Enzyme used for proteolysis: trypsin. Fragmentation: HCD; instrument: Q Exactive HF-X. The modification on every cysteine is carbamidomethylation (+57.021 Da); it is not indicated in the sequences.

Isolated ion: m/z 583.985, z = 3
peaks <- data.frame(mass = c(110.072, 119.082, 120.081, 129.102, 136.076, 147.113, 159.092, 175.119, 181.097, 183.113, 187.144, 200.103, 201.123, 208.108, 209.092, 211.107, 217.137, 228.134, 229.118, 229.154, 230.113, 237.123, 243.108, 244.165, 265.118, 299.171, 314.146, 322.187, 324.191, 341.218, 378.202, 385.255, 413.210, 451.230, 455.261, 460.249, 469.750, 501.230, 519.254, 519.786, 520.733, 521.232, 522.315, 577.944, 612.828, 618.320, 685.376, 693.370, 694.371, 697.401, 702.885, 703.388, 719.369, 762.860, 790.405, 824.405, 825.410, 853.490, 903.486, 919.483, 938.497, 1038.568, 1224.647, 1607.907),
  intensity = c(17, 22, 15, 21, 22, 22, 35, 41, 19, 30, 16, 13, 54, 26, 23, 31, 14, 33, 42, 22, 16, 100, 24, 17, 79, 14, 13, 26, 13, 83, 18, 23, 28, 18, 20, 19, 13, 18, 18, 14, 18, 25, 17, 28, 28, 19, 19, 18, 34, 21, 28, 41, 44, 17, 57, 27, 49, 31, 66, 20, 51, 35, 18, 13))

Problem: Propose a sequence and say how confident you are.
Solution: LNQAVWGQGVK(+114.04)NPPK
Certainty: firm

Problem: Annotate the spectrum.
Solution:
- 129.10: y(1)-H2O
- 147.11: y(1)
- 159.09: imm W
- 211.11: b(2)-NH3
- 228.13: b(2)
- 243.11: int GQG
- 244.17: y(2)
- 299.17: int QAV
- 314.15: int NQA
- 324.19: y(3)-NH3
- 341.22: y(3)
- 455.26: y(4)
- 519.79: y(9)++
- 612.83: y(10)++
- 694.37: b(6)-H2O
- 697.40: y(5)
- 853.49: y(7)
- 1038.57: y(9)
- 1224.65: y(10)
Probable second peptide in the scan: TYLATVTENR/2 at m/z 584.30, with y(1) 175.12, b(2) 265.12, b(3) 378.20, y(4) 519.25, y(5) 618.32, y(6) 719.37, y(7) 790.41, y(8) 903.49